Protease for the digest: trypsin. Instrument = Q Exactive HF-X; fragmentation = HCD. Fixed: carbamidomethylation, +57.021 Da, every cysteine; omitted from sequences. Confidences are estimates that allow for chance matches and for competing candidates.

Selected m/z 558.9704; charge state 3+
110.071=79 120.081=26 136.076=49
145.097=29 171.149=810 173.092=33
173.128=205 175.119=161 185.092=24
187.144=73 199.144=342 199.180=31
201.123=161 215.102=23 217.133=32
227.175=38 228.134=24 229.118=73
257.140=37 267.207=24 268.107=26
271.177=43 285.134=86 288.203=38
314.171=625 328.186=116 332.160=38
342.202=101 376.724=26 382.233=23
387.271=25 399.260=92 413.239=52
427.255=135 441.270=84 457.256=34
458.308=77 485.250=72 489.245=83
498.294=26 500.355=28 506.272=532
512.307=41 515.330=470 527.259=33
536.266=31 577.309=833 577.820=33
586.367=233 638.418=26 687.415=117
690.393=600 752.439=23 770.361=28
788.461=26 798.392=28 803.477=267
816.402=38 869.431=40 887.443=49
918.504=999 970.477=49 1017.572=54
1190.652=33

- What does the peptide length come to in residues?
  A total of 16 residues.

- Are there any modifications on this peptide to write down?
  None.

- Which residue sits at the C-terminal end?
  The residue is arginine (R).

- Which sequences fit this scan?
  TVFHPFSATTAGGILR (secure, 99%)

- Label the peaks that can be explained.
  110.071: immonium H
120.081: immonium F
173.128: a2
175.119: y1
201.123: b2
228.134: internal-GGI
271.177: y2-NH3
288.203: y2
332.160: internal-PFS
457.256: a4
458.308: y4
485.250: b4
515.330: y5
536.266: b10-H2O(2+)
586.367: y6
687.415: y7
788.461: y8
798.392: b7-H2O
816.402: b7
869.431: b8-H2O
887.443: b8
970.477: b9-H2O
1190.652: y12

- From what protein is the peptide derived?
  Large ribosomal subunit protein uL30m (A0A0F7SJX9), residues 154 to 169.

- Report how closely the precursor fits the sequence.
  Error in ppm: +0.3 (calculated m/z 558.9703).

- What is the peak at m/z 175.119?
  What appears at m/z 175.119 is y1, namely the last residue (R), charge 1+.